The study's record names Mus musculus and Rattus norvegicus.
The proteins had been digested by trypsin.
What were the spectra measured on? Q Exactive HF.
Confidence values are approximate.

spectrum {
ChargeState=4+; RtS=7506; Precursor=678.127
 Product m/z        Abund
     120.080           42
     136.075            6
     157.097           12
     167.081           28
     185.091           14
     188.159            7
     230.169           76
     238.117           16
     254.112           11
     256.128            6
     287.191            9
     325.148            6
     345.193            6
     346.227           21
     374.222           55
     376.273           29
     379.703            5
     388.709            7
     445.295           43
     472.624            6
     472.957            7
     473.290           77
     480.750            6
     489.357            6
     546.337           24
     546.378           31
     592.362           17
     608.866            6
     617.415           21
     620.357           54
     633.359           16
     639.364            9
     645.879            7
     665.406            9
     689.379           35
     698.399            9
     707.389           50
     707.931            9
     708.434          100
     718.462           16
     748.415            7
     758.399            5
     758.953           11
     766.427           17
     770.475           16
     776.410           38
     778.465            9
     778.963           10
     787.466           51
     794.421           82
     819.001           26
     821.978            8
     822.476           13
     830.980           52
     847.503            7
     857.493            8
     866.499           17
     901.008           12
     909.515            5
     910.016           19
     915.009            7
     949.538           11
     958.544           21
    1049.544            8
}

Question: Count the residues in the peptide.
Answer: 21 amino acid residues.

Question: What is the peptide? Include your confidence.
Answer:
1) (tmt)-GSVFSSPSASGTPNK(tmt)ETAGLK(tmt) (confidence 99%)

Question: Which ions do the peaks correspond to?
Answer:
  120.080 Imm-F
  157.097 int SP-CO
  167.081 int SP-H2O
  185.091 int SP
  230.169 cleaved tag
  238.117 int PSA-H2O
  256.128 int PSA
  287.191 b1
  346.227 a2
  374.222 b2
  376.273 y1
  445.295 a3
  472.624 y9+++
  472.957 y9+++ 13C
  473.290 b3
  489.357 y2
  546.378 y3
  592.362 a4
  617.415 y4
  620.357 b4
  639.364 y15+++
  689.379 b5-H2O
  698.399 int PNK(tmt)E
  707.389 b5
  708.434 y9++
  718.462 y5
  758.953 y10++
  766.427 a6
  776.410 b6-H2O
  778.465 y11-H2O++
  778.963 y11-H2O++ 13C
  787.466 y11++
  794.421 b6
  821.978 y12-H2O++
  822.476 y12-H2O++ 13C
  830.980 y12++
  847.503 y6
  857.493 y13-H2O++
  866.499 y13++
  901.008 y14-H2O++
  910.016 y14++
  949.538 y15-H2O++
  958.544 y15++
  1049.544 b9